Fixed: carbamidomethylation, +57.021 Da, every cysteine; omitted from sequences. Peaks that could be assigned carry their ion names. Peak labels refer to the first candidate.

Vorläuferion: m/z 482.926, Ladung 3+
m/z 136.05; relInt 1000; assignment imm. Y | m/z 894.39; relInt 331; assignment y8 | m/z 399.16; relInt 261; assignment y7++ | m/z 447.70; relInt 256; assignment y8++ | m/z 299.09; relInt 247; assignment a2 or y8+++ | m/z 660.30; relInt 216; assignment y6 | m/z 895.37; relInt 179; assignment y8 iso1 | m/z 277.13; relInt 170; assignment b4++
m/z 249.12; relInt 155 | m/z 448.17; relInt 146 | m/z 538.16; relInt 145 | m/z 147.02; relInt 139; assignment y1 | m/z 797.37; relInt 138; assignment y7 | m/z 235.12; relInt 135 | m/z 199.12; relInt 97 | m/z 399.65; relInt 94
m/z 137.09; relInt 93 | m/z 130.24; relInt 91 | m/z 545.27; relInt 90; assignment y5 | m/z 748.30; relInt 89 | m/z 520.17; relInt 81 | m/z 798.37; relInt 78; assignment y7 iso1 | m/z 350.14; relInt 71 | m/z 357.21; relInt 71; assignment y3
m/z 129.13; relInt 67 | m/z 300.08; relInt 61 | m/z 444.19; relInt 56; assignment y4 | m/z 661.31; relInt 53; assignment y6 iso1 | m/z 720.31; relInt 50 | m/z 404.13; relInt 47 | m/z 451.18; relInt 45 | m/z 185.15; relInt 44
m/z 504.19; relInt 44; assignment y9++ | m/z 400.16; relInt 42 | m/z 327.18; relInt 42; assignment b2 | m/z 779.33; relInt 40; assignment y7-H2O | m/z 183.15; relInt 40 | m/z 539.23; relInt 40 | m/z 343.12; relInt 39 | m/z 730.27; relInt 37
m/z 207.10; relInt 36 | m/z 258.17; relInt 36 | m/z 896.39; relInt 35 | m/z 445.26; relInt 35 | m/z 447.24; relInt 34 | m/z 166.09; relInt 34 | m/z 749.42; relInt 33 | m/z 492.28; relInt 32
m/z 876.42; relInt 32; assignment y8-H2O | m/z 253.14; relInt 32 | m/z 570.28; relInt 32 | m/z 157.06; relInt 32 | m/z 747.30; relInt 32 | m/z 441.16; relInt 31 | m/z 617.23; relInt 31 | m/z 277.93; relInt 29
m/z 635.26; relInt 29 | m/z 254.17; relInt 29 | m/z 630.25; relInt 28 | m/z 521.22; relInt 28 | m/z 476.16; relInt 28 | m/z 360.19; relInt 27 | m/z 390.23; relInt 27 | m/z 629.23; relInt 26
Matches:
1) YYLIPHDTSPIK (prob. 0.99)
Modifications: none; Formula: C69H103N15O19; Theoretical neutral mass: 1445.7555 Da; Explained intensity: 59%; Cleavages seen: 9 of 11; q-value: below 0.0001; From protein: Peptidase C14, caspase catalytic subunit p20 (Tery_1841, Q114H7); Residues: 1120-1131

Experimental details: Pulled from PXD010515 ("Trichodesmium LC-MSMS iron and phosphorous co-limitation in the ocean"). The origin of the sample is Trichodesmium erythraeum IMS101. Recorded for this sample: strain: IMS101. Digestion of the proteins employed trypsin. These spectra were measured on Orbitrap Fusion. Low-resolution MS/MS; allow 0.5 m/z on fragment masses.